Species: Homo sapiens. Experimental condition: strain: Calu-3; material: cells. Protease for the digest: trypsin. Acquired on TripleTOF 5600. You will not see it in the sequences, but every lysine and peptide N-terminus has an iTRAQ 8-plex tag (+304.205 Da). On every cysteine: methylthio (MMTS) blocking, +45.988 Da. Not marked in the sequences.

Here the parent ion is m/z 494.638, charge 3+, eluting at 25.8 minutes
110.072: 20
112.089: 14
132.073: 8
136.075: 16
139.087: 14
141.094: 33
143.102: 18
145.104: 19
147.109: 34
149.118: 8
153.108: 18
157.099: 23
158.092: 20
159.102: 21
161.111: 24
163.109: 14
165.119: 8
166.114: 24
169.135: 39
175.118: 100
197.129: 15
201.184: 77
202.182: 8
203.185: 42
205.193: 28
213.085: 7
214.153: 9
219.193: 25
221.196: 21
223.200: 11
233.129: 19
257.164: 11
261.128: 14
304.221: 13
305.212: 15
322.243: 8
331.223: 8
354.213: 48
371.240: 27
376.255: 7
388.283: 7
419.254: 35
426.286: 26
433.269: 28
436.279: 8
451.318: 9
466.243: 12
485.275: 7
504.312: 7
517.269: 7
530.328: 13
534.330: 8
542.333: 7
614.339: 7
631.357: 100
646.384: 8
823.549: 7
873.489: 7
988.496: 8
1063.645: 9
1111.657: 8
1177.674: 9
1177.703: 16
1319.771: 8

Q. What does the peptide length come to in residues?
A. Peptide length = 7 residues.

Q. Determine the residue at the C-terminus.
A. R (arginine).

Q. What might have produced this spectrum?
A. NKPYPVR, 85%

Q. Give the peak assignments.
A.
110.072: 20 ?
112.089: 14 ?
132.073: 8 ?
136.075: 16 Y immonium
139.087: 14 ?
141.094: 33 ?
143.102: 18 ?
145.104: 19 ?
147.109: 34 ?
149.118: 8 ?
153.108: 18 ?
157.099: 23 ?
158.092: 20 y1-NH3
159.102: 21 ?
161.111: 24 ?
163.109: 14 ?
165.119: 8 ?
166.114: 24 ?
169.135: 39 ?
175.118: 100 y1
197.129: 15 ?
201.184: 77 ?
202.182: 8 ?
203.185: 42 ?
205.193: 28 ?
213.085: 7 ?
214.153: 9 ?
219.193: 25 ?
221.196: 21 ?
223.200: 11 ?
233.129: 19 ?
257.164: 11 y2-NH3
261.128: 14 ?
304.221: 13 ?
305.212: 15 cleaved tag
322.243: 8 ?
331.223: 8 ?
354.213: 48 y3-NH3
371.240: 27 y3
376.255: 7 ?
388.283: 7 ?
419.254: 35 b1
426.286: 26 b2^2
433.269: 28 ?
436.279: 8 ?
451.318: 9 ?
466.243: 12 ?
485.275: 7 ?
504.312: 7 ?
517.269: 7 y4-NH3
530.328: 13 ?
534.330: 8 ?
542.333: 7 ?
614.339: 7 y5-NH3
631.357: 100 y5
646.384: 8 ?
823.549: 7 a2
873.489: 7 ?
988.496: 8 ?
1063.645: 9 y6
1111.657: 8 b4
1177.674: 9 ?
1177.703: 16 ?
1319.771: 8 ?

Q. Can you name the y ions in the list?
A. y1, y3, y5 and y6.

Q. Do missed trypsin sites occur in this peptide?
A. Missed cleavages: none.

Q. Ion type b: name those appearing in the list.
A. b1, b2 and b4.

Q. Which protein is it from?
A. Protein ERGIC-53 (LMAN1, P49257), residues 196 to 202.